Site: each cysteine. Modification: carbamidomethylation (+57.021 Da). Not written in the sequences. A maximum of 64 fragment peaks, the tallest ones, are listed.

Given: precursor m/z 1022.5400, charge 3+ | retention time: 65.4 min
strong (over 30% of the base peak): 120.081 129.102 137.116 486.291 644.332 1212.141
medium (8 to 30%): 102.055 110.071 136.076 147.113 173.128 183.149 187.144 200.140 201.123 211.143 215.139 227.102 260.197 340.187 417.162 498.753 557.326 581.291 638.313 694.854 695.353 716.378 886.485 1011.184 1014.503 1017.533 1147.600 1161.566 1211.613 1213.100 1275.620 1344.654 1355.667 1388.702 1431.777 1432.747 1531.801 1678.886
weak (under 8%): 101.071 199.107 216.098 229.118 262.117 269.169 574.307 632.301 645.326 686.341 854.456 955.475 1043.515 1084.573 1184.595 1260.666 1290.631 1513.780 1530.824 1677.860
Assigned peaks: 147.11 = y1 +K, 260.20 = y2 +L, 486.29 = y4 +PE, 557.33 = y5 +A, 886.49 = y8 +NKS, 1147.60 = y10 +NF, 574.31 = y10(2+), 716.38 = y13(2+) +GNL, 1530.82 = y14 +V, 644.33 = b6, 1014.50 = b10, 1161.57 = b11 +F, 581.29 = b11(2+), 1275.62 = b12 +N, 638.31 = b12(2+), 1388.70 = b13 +L, 694.85 = b13(2+), 1211.61 = b22(2+), 129.10 = y1-18, 1513.78 = y14-17, 1017.53 = y18-18(2+), 211.14 = b2-17, 340.19 = b3-17, 199.11 = b4-17(2+), 498.75 = b10-18(2+), 686.34 = b13-17(2+), 201.12 = int VE-28, 227.10 = int EP, 229.12 = int VE, 262.12 = int FN, 417.16 = int EGTE, 632.30 = int PTTAFN, 102.06 = imm E, 120.08 = imm F, 695.35 = b13(2+)+i
Interpretation: KVEGTEPTTAFNLFVGNLNFNKSAPELK
ID confidence: 0.99
Formula: C139H217N35O43
Theoretical neutral mass: 3064.5870 Da
Matched intensity: 62%
Cleavages seen: 14 of 27
Protein: Nucleolin (NCL, P19338)
Protein positions: 297-324
Organism: Homo sapiens
Neutral mass: 3064.598 Da
Residues the ladder does not order: K1-E6, P7-A10, G16-L18, N19-F20, N21-K22, P25-E26

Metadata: The sample is from Homo sapiens. Sample details: material: cell lysate; method: SILAC, Q Exactive; silac pair: MCF-10A vs MCF-7. MS/MS fragmentation: HCD.